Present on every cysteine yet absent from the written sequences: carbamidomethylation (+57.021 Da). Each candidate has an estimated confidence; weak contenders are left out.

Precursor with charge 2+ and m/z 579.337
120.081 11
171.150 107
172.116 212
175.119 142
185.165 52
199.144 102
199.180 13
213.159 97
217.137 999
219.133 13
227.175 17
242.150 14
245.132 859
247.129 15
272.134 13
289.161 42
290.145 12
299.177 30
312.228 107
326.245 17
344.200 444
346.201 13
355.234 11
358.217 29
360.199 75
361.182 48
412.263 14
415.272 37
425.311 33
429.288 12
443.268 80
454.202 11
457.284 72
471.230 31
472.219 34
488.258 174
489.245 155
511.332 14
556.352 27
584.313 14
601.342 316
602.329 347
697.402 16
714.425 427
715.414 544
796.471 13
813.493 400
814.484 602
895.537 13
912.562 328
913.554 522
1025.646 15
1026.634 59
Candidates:
1. MLVVLLQ[+0.9840]ANR (confidence 70%)
2. MLVVLLQAN[+0.9840]R (confidence 30%)
The peaks do not settle the modification site.
Protein match: Annexin A5 (ANXA5, P08758)
Location: 152-161
Protein's organism: Homo sapiens
Annotated peaks under the best match: 171.15 is VV-28 internal, 175.12 is y1, 185.17 is LV-28 internal, 199.14 is VV internal, 199.18 is LL-28 internal, 213.16 is LV internal, 217.14 is a2, 227.18 is LL internal, 245.13 is b2, 272.13 is y2-17, 289.16 is y2, 312.23 is LVV internal, 326.25 is VLL internal, 344.20 is b3, 360.20 is y3, 415.27 is a4, 425.31 is LVVL internal, 443.27 is b4, 457.28 is y8^2, 471.23 is y4-18, 472.22 is y4-17, 489.25 is y4, 556.35 is b5, 602.33 is y5, 715.41 is y6, 814.48 is y7, 913.55 is y8, 1026.63 is y9

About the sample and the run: Derived from Homo sapiens. The digesting enzyme was trypsin. Note that fragmentation was by HCD.